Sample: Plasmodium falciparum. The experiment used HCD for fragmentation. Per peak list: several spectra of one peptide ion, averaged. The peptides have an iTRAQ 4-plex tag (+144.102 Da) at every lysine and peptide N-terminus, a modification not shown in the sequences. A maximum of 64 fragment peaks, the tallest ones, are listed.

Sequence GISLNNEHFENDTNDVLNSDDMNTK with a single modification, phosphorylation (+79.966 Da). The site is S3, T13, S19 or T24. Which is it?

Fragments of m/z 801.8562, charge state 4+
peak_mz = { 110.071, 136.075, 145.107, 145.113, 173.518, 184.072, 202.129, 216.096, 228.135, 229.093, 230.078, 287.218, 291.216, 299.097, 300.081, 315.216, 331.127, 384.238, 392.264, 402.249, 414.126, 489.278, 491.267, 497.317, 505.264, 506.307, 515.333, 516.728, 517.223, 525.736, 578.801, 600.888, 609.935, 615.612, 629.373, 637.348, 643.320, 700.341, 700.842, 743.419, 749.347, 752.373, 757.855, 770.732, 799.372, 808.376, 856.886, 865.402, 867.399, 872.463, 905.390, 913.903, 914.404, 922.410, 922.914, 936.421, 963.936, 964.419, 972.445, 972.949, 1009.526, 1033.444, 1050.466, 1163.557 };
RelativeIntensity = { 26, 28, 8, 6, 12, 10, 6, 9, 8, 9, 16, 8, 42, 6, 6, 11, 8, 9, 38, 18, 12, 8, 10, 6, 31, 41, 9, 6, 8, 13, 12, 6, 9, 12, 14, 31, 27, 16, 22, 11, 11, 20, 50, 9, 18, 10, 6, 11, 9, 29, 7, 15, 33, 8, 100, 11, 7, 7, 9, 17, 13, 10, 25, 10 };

The fragment evidence, y2 at 392.264, y3 at 506.307 and y4 at 637.348, agrees with S19 but not with T24. A fit to b13^2 at 808.376, b14^2 at 865.402 and b15^2 at 922.914 is obtained with S19 and not with T13. b8^2 at 505.264, b12^2 at 757.855 and b15^2 at 922.914 will fit S19 but will not fit S3. The modification is assigned to S19: GISLNNEHFENDTNDVLNS(ph)DDMNTK.

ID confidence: 0.99
Labelled peaks: 110.071: immonium H, 145.107: cleaved tag, 202.129: b1, 216.096: internal TN, 228.135: internal LN, 229.093: internal NN, 230.078: internal ND, 287.218: a2, 291.216: y1, 315.216: b2, 331.127: internal NDT, 384.238: b3-18, 392.264: y2, 402.249: b3, 489.278: y3-17, 497.317: b4-18, 505.264: b8^2, 506.307: y3, 515.333: b4, 525.736: y8-98^2, 578.801: b9^2, 629.373: b5, 637.348: y4, 643.320: b10^2, 700.341: b11^2, 700.842: b11^2 iso1, 743.419: b6, 749.347: b12-17^2, 752.373: y5, 757.855: b12^2, 799.372: b13-18^2, 808.376: b13^2, 856.886: b14-17^2, 865.402: b14^2, 867.399: y6, 872.463: b7, 913.903: b15-18^2, 914.404: b15-17^2, 922.914: b15^2, 936.421: y7-98, 963.936: b16-17^2, 972.445: b16^2, 972.949: b16^2 iso1, 1009.526: b8, 1050.466: y8-98, 1163.557: y9-98